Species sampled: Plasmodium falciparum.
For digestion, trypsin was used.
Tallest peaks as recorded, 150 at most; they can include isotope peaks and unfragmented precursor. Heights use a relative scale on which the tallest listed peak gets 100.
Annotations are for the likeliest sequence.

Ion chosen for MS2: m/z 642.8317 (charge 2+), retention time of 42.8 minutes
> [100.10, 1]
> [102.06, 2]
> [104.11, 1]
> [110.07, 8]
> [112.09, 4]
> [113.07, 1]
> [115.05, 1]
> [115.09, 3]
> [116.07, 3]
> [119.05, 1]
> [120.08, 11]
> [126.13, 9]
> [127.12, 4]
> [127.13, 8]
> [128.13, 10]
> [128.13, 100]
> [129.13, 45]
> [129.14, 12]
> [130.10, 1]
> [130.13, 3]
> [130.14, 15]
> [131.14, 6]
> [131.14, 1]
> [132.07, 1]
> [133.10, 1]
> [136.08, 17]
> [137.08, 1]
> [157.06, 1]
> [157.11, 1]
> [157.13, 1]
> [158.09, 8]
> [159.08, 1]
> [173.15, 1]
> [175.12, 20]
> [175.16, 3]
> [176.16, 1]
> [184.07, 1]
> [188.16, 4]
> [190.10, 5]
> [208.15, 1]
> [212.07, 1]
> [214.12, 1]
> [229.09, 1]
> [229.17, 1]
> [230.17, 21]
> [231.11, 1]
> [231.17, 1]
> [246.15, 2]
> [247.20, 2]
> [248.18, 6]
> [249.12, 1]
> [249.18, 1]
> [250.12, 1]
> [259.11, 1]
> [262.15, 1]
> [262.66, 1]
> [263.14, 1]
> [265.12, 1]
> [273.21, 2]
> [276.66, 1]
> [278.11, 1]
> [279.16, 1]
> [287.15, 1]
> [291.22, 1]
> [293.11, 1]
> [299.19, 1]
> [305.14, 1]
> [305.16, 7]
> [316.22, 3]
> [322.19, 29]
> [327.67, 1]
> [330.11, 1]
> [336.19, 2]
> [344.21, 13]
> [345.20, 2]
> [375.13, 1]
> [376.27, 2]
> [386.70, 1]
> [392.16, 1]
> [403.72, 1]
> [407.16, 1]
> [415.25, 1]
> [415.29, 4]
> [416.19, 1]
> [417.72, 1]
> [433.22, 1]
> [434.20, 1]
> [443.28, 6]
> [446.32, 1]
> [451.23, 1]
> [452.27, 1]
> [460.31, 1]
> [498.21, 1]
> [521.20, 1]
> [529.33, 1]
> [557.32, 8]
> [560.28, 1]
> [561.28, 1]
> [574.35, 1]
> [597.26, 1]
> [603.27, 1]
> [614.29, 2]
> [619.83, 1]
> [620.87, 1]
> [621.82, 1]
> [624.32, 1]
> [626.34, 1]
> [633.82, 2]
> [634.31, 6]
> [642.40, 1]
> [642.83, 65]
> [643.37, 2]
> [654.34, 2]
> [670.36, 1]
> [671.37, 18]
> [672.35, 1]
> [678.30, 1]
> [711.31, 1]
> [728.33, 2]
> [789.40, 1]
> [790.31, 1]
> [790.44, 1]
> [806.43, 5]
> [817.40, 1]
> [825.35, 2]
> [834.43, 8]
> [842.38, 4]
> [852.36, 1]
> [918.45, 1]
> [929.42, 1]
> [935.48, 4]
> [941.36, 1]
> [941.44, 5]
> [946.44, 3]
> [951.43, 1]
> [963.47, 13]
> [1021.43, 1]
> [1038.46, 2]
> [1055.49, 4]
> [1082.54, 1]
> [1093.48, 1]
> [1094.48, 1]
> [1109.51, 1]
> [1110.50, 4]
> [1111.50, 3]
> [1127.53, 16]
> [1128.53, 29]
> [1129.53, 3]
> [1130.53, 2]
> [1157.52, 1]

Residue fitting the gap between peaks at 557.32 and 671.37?
The spacing comes out at 114.05. That corresponds to asparagine (N), residue mass 114.04.

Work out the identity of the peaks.
102.06 E immonium; 112.09 R-17 immonium; 120.08 F immonium; 126.13 reporter; 127.12 reporter; 127.13 reporter; 128.13 reporter; 128.13 reporter; 129.13 reporter; 129.14 reporter; 130.13 reporter; 130.14 reporter; 131.14 reporter; 131.14 reporter; 136.08 Y immonium; 137.08 Y immonium 13C; 157.11 y1-18; 158.09 y1-17; 175.12 y1; 214.12 int. VN; 229.09 int. NN; 230.17 whole tag; 231.17 whole tag 13C; 250.12 int. NY-28; 265.12 int. YE-28; 278.11 int. NY; 293.11 int. YE; 305.16 y2-17; 316.22 a1; 322.19 y2; 344.21 b1; 392.16 int. NNY; 407.16 int. NYE; 415.29 a2; 433.22 y3-18; 434.20 y3-17; 443.28 b2; 451.23 y3; 521.20 int. NNYE; 529.33 a3; 557.32 b3; 597.26 y4-17; 614.29 y4; 633.82 precursor-18(2+); 634.31 precursor-17(2+); 642.83 precursor(2+); 643.37 a4; 654.34 b4-17; 671.37 b4; 711.31 y5-17; 728.33 y5; 806.43 a5; 817.40 b5-17; 825.35 y6-17; 834.43 b5; 842.38 y6; 935.48 a6; 941.44 y7; 946.44 b6-17; 963.47 b6

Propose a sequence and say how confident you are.
(tmt)-NVNNYEFR (prob. 99%)

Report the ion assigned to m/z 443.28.
The identity of the m/z 443.28 peak is b2: the first 2 residues (NV), charge 1+.